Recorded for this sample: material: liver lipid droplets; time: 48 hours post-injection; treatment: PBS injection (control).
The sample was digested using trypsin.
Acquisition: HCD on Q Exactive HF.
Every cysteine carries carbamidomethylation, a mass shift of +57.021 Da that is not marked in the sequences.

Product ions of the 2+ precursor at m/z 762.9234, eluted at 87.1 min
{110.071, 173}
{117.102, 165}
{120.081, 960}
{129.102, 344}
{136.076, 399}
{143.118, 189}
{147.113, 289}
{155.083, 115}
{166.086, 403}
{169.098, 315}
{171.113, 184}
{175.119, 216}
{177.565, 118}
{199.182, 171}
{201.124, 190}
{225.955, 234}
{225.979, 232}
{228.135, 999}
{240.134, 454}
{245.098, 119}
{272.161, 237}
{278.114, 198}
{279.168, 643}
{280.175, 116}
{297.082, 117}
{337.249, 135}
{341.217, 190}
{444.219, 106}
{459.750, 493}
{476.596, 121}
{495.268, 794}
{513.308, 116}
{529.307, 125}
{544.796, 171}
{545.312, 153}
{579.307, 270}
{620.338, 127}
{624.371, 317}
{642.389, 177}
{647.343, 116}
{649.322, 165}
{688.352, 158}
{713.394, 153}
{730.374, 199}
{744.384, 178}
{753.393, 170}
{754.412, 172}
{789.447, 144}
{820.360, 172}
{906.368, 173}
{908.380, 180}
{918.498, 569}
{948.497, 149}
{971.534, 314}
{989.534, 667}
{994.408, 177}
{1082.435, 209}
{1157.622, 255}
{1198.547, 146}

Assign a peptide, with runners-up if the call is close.
1) VQLTSIFEAVSALF 99%

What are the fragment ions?
166.086 y1, 279.168 y2, 228.135 b2, 341.217 b3, 529.307 b5, 642.389 b6, 789.447 b7, 918.498 b8, 989.534 b9, 624.371 b6-H2O, 971.534 b9-H2O, 1157.622 b11-H2O, 754.412 prec-NH3^2, 272.161 SAL internal, 120.081 imm. F

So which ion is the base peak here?
m/z 228.135 represents b2, namely the first 2 residues (VQ), charge 1+.

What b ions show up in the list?
b2, b3, b5, b6, b7, b8 and b9.

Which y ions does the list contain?
y1 and y2.

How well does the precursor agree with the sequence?
The theoretical value, m/z 762.9190, yields a relative error of +5.7 ppm.